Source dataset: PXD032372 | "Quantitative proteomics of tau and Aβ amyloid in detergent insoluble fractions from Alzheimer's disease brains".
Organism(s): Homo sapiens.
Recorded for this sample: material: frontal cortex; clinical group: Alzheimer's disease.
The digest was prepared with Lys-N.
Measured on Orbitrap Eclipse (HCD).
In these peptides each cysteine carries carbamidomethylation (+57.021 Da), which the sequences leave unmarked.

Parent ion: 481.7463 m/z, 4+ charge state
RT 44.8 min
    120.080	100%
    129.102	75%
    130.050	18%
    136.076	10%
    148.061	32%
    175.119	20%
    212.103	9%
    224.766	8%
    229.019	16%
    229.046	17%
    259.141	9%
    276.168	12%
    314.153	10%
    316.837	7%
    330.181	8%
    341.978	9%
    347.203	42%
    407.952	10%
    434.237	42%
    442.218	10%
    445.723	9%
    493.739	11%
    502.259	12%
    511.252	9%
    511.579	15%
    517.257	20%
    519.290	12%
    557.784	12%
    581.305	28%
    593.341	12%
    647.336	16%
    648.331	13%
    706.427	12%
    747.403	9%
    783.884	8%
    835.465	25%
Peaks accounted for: y1 175.12, y3 347.20, y4 434.24, y5 581.31, b2 276.17, b8^2+ 445.72, b9^2+ 502.26, y3-17 330.18, b2-17 259.14, b10-18^2+ 557.78, int PN 212.10, imm F 120.08
Interpretation: KFDAKGNEIEPNFSATR (confidence 0.90)
Chemical formula: C84H130N24O28
Matched intensity: 44%
Organism: Homo sapiens
Measured neutral mass: 1922.956 Da
Order taken from the database: K1-F2, D3-E8, E10-N12, A15-T16